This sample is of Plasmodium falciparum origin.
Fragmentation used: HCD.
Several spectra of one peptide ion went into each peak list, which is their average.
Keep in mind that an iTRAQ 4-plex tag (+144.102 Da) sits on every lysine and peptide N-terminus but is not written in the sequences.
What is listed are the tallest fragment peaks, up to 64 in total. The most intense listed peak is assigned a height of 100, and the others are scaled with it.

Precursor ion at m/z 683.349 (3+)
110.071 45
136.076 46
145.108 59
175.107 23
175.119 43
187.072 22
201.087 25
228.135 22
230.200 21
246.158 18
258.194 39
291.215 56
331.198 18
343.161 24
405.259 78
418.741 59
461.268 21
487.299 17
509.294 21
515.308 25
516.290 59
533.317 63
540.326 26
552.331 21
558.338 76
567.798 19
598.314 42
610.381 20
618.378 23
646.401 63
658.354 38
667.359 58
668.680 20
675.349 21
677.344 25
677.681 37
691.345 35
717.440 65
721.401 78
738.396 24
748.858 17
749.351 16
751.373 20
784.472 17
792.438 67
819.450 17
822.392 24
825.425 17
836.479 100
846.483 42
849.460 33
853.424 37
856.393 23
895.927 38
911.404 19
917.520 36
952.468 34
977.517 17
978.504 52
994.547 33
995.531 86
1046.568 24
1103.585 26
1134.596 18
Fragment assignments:
175.12  y1 +R
610.38  y3 +YK
836.48  y5 +PE
418.74  y5 2+
994.55  y7 +GT
598.31  y9 2+ +NS
691.35  y11 2+ +AD
748.86  y12 2+ +D
822.39  y13 2+ +F
895.93  y14 2+ +F
258.19  b1 +L
405.26  b2 +F
552.33  b3 +F
667.36  b4 +D
738.40  b5 +A
853.42  b6 +D
819.45  y5-NH3
977.52  y7-NH3
230.20  a1
825.43  a6
677.34  prec-H2O 3+
677.68  prec-NH3 3+
343.16  int(SGTP)
136.08  imm Y
145.11  whole tag
749.35  y12 2+ isotope
Sequence: LFFDADNSGTPEYKR
Certainty: 99%
Mods: only the fixed ones | Intensity explained: 41% | Bond coverage: 10 of 14 | Residues the ladder does not order: N7-S8, G9-T10, P11-E12, Y13-K14